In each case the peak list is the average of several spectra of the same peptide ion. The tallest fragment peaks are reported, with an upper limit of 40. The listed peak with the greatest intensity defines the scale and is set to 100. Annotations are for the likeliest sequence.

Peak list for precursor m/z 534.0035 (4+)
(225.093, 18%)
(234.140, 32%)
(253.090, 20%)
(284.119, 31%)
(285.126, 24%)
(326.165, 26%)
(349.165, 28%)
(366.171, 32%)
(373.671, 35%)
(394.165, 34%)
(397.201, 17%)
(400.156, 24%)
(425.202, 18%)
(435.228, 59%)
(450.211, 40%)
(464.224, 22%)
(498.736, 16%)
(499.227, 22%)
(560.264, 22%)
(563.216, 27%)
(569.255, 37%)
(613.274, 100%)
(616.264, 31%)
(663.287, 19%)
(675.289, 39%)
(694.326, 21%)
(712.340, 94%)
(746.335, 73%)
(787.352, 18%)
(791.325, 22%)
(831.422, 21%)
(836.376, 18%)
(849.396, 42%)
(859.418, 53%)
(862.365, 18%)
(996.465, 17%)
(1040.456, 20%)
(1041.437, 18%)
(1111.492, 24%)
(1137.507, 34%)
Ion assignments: 234.14 [y2+ +SK], 349.17 [y3+ +D], 450.21 [y4+ +T], 613.27 [y5+ +Y], 712.34 [y6+ +V], 849.40 [y7+ +H], 425.20 [y7++], 996.47 [y8+ +F], 498.74 [y8++], 1111.49 [y9+ +D], 694.33 [y11++ +LY], 787.35 [y13++ +AD], 326.17 [b3+ +PLD], 746.34 [b7+], 373.67 [b7++], 859.42 [b8+ +L], 1137.51 [b10+ +YD], 569.26 [b10++], 831.42 [a8+], 225.09 [int. DH-CO], 253.09 [int. DH], 284.12 [int. PAD], 285.13 [int. FH], 366.17 [int. LDH], 397.20 [int. PADL], 400.16 [int. DFH], 499.23 [int. DFHV], 560.26 [int. PADLY], 563.22 [int. YDFH], 675.29 [int. PADLYD]
Top candidate: PLDHPADLYDFHVYTDSK
Probability correct: 0.99
Matched intensity: 79%
Bonds covered: 12 of 17
Order not fixed by the main ion series: P1-D3, H4-P5, A6-D7, S17-K18

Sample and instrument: Biological source: Zea mays. Dissociation method: CID.